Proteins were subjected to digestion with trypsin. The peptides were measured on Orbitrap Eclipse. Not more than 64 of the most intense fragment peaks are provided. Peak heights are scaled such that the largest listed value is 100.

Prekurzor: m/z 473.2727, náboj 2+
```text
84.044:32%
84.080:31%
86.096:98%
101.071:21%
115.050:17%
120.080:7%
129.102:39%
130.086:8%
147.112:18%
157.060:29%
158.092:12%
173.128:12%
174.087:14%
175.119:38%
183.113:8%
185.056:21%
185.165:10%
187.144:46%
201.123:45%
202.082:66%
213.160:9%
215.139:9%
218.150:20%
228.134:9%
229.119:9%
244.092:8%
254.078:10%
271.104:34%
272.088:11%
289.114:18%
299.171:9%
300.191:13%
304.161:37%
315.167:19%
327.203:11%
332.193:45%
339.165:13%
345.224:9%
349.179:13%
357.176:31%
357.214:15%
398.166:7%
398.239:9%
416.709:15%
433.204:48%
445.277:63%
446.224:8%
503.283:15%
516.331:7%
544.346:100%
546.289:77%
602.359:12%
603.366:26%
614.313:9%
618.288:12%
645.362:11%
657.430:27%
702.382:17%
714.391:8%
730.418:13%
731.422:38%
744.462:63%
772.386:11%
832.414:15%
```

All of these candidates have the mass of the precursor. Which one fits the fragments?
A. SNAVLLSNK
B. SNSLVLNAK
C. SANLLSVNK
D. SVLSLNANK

Answer: B (SNSLVLNAK). b and y ions matched to peaks: 3 for A, 9 for B, 1 for C and 3 for D.

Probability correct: 99%
Interpreted peaks: 544.346 -> y5; 86.096 -> imm. L/I; 202.082 -> b2; 744.462 -> y7; 445.277 -> y4; 201.123 -> y2-NH3; 332.193 -> y3; 129.102 -> y1-H2O; 271.104 -> b3-H2O; 84.080 -> imm. K-NH3; 657.430 -> y6; 185.056 -> b2-NH3; 218.150 -> y2; 315.167 -> y3-NH3; 147.112 -> y1; 289.114 -> b3; 174.087 -> a2; 300.191 -> int SLV; 327.203 -> int VLN; 272.088 -> b3-NH3; 185.165 -> int LV-CO; 228.134 -> int LN; 398.239 -> int VLNA; 299.171 -> int LNA; 213.160 -> int LV; 130.086 -> y1-NH3
Likely co-fragmented peptide: KLDEQTGVIEER [z=3] - 175.119 -> y1; 304.161 -> y2; 357.214 -> b3; 433.204 -> y3; 546.289 -> y4; 614.313 -> b5; 702.382 -> y6; 772.386 -> b7